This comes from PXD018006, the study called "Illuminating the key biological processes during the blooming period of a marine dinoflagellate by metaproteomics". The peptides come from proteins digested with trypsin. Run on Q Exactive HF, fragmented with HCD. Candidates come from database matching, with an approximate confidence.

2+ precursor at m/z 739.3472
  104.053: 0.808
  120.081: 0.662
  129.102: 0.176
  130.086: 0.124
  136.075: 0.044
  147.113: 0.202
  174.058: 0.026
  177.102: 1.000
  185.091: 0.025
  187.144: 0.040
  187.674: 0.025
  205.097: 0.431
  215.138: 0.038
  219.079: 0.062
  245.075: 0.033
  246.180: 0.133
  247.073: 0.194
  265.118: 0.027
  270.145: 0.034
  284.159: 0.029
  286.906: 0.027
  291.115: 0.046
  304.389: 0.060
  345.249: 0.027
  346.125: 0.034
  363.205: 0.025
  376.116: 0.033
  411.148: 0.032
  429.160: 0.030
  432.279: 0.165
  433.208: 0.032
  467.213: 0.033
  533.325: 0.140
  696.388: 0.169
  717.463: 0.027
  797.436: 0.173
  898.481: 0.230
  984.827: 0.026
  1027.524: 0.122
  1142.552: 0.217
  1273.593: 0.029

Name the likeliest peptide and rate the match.
GFMDETTYTSVVK, 0.99

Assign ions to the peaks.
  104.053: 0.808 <imm. M>
  120.081: 0.662 <imm. F>
  129.102: 0.176 <y1-H2O>
  130.086: 0.124 <y1-NH3>
  136.075: 0.044 <imm. Y>
  147.113: 0.202 <y1>
  174.058: 0.026 <n/a>
  177.102: 1.000 <a2>
  185.091: 0.025 <n/a>
  187.144: 0.040 <n/a>
  187.674: 0.025 <n/a>
  205.097: 0.431 <b2>
  215.138: 0.038 <n/a>
  219.079: 0.062 <internal MD-CO>
  245.075: 0.033 <internal DE>
  246.180: 0.133 <y2>
  247.073: 0.194 <internal MD>
  265.118: 0.027 <internal TY>
  270.145: 0.034 <n/a>
  284.159: 0.029 <n/a>
  286.906: 0.027 <n/a>
  291.115: 0.046 <n/a>
  304.389: 0.060 <n/a>
  345.249: 0.027 <y3>
  346.125: 0.034 <internal DET>
  363.205: 0.025 <n/a>
  376.116: 0.033 <internal MDE>
  411.148: 0.032 <n/a>
  429.160: 0.030 <n/a>
  432.279: 0.165 <y4>
  433.208: 0.032 <n/a>
  467.213: 0.033 <internal TTYT>
  533.325: 0.140 <y5>
  696.388: 0.169 <y6>
  717.463: 0.027 <n/a>
  797.436: 0.173 <y7>
  898.481: 0.230 <y8>
  984.827: 0.026 <n/a>
  1027.524: 0.122 <y9>
  1142.552: 0.217 <y10>
  1273.593: 0.029 <y11>